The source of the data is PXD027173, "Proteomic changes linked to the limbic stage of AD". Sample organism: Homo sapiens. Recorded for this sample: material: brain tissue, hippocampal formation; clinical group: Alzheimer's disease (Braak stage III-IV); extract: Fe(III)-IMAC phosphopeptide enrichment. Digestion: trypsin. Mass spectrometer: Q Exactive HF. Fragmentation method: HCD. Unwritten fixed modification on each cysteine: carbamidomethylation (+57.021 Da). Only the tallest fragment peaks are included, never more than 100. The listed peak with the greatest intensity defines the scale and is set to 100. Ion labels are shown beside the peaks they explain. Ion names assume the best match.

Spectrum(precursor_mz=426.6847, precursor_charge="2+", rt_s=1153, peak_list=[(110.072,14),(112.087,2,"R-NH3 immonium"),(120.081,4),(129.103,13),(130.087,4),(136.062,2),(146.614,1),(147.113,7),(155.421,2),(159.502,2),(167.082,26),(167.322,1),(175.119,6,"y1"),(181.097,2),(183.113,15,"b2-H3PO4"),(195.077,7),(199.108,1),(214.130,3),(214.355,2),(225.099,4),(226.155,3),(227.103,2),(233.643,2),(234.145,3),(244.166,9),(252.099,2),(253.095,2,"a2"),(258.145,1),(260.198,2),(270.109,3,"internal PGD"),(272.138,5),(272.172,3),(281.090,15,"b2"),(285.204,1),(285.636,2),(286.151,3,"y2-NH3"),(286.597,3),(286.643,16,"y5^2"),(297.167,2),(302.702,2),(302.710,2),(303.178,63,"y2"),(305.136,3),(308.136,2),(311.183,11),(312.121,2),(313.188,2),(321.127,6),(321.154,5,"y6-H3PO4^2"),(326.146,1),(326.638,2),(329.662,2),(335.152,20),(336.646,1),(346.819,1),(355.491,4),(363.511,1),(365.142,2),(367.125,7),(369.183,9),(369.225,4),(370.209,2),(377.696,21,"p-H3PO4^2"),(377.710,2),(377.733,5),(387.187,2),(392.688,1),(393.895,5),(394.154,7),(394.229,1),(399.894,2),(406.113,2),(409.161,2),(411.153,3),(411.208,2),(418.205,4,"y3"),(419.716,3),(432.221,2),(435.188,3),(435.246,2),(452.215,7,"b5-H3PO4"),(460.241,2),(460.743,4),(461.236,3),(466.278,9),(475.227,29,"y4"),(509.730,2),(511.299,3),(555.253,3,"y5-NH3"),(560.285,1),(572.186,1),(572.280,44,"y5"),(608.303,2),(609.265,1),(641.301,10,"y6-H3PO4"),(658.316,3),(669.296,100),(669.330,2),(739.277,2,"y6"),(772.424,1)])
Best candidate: IS[+79.9663]PGDQR - very high
Intensity explained: 39%
Backbone bonds with an ion: 6 of 6
Protein's organism: Homo sapiens
Precursor neutral mass: 851.355 Da
Stretches of unproven order: none